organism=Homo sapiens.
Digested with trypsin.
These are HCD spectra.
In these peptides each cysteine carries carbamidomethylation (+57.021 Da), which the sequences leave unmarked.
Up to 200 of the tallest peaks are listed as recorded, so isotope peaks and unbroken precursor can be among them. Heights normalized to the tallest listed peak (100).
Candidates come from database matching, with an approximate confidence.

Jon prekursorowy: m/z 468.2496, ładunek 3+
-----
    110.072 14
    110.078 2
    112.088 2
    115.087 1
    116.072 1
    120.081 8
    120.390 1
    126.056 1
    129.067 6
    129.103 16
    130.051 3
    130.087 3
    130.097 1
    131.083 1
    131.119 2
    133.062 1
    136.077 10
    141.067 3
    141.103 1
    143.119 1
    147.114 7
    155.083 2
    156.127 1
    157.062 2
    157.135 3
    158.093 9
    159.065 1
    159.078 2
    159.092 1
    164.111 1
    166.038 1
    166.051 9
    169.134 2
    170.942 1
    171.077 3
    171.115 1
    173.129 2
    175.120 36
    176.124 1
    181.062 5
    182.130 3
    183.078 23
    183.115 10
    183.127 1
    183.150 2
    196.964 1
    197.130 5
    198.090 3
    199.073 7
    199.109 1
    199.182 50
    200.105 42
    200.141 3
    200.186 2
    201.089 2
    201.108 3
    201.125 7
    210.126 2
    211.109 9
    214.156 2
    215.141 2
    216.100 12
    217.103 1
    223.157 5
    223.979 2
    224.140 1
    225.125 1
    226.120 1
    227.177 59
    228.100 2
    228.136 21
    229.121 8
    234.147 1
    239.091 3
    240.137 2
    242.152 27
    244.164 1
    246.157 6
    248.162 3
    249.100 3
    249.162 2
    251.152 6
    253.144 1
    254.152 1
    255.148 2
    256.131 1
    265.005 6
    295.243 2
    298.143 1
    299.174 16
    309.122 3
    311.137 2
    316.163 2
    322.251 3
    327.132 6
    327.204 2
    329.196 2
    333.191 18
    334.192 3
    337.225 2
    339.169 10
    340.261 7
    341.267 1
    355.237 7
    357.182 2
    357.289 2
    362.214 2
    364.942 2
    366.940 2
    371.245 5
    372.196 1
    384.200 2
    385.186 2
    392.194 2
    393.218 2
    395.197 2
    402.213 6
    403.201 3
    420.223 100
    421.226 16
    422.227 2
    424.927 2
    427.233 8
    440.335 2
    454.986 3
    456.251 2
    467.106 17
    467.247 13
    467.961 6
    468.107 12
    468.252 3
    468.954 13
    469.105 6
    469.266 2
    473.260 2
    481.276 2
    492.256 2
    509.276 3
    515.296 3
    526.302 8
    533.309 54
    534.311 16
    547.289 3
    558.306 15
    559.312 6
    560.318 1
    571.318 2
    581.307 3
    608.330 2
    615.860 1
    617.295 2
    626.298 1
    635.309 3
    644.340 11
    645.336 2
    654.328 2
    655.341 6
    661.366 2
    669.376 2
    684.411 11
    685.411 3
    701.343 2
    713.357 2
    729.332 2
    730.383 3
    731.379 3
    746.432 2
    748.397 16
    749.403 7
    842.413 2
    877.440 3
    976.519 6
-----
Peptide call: AQVQVESQLSSAR - 99%
Elemental formula: C57H99N19O22
Monoisotopic mass: 1401.7212 Da
Precursor error: +4.1 ppm
Backbone bonds with an ion: 11 of 12
From protein: Thioredoxin domain-containing protein 11 (TXNDC11, Q6PKC3)
Location: 847-859
Protein's organism: Homo sapiens
Neutral mass: 1401.727 Da
Stretches of unproven order: A1-Q2
Identified fragments: 175.120 y1 | 246.157 y2 | 333.191 y3 | 420.223 y4 | 533.309 y5 | 661.366 y6 | 748.397 y7 | 877.440 y8 | 976.519 y9 | 200.105 b2 | 299.174 b3 | 427.233 b4 | 526.302 b5 | 655.341 b6 | 158.093 y1-NH3 | 316.163 y3-NH3 | 402.213 y4-H2O | 403.201 y4-NH3 | 515.296 y5-H2O | 644.340 y6-NH3 | 730.383 y7-H2O | 731.379 y7-NH3 | 183.078 b2-NH3 | 509.276 b5-NH3 | 468.252 parent+++ | 131.083 int SA-CO | 141.067 int SA-H2O | 159.078 int SA | 173.129 int LS-CO | 183.115 int LS-H2O | 198.090 int SQ-H2O | 200.141 int QV-CO | 201.125 int LS | 211.109 int VE-H2O | 214.156 int QL-CO | 216.100 int SQ | 228.136 int QV | 229.121 int VE | 242.152 int QL | 327.204 int VQV | 339.169 int QVE-H2O | 357.182 int QVE | 456.251 int VQVE | 112.088 imm R-NH3 | 176.124 y1 isotope | 217.103 int SQ isotope | 334.192 y3 isotope | 421.226 y4 isotope | 422.227 y4 2nd isotope | 534.311 y5 isotope | 749.403 y7 isotope